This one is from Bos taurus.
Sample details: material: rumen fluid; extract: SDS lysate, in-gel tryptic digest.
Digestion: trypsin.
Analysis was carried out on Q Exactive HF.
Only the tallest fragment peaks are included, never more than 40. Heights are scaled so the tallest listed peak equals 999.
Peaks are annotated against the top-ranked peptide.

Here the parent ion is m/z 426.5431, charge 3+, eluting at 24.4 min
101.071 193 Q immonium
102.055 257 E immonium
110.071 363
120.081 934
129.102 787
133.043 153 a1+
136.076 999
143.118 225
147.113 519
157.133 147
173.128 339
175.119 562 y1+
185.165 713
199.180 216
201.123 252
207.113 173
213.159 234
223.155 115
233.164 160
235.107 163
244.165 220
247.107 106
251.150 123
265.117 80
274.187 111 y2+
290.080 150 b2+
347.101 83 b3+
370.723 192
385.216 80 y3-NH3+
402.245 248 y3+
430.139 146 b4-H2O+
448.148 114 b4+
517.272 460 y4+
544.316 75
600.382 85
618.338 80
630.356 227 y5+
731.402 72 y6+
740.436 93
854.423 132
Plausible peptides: {"C[+57.0215]EGTVTLDQVR": "99%"}
Modifications: carbamidomethylation on C1 | Theoretical neutral mass: 1276.6082 Da | Explained intensity: 28% | Cleavages seen: 9 of 10 | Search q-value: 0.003 | From protein: Cathelicidin-1 (CATHL1, P22226) | Residues: 107-117 | Protein's organism: Bos taurus